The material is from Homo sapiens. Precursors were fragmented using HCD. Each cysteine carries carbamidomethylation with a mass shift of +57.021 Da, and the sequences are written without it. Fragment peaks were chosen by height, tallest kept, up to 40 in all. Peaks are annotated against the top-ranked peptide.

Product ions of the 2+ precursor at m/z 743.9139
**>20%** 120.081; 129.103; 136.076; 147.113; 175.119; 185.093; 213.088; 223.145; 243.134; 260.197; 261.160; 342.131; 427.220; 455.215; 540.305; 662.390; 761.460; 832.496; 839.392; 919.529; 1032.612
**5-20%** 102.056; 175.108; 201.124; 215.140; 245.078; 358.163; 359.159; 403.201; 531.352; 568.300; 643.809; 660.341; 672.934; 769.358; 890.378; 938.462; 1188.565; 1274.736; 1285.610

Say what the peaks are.
147.113 y1 +K | 260.197 y2 +L | 531.352 y5 +TAV | 662.390 y6 +M | 761.460 y7 +V | 832.496 y8 +A | 919.529 y9 +S | 1032.612 y10 +L | 1274.736 y12 +EL | 213.088 b2 +PD | 342.131 b3 +E | 455.215 b4 +L | 568.300 b5 +L | 129.103 y1-H2O | 938.462 b9-H2O | 185.093 a2 | 427.220 a4 | 540.305 a5 | 201.124 int LS | 215.140 int EL-CO | 243.134 int EL | 245.078 int DE | 358.163 int DEL | 403.201 int AVMT | 102.056 E immonium

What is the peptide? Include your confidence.
  PDELLSAVMTAVLK | very high, 99%

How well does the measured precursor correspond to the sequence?
The m/z calculates to 743.9129, so the error is +1.3 ppm.